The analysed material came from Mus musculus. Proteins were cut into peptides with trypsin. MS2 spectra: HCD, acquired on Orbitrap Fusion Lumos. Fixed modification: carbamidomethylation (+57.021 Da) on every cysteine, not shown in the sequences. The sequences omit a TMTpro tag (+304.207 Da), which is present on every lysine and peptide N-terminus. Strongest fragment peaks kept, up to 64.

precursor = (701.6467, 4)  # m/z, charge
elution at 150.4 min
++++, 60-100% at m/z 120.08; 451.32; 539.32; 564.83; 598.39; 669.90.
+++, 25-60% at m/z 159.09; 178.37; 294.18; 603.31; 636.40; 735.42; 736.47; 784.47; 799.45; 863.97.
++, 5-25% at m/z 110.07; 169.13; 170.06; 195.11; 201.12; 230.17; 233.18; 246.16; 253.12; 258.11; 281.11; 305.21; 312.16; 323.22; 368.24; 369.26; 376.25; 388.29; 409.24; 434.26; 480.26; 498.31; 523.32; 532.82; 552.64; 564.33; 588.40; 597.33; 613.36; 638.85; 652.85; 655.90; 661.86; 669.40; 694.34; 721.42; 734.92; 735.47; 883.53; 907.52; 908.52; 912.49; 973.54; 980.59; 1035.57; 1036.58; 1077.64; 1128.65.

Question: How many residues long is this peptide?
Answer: Its length is 15 residues.

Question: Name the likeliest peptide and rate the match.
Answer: EFKDPLMQEPPVWFK, 99%

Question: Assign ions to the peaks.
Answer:
451.32: y1
598.39: y2
784.47: y3
883.53: y4
980.59: y5
1077.64: y6
539.32: y6^2+
434.26: b1
1128.65: b4
564.83: b4^2+
613.36: b5^2+
669.90: b6^2+
735.42: b7^2+
799.45: b8^2+
863.97: b9^2+
912.49: b10^2+
195.11: internal-PP
258.11: internal-QE
294.18: internal-PPV
480.26: internal-PPVW
120.08: Imm-F
159.09: Imm-W
305.21: whole tag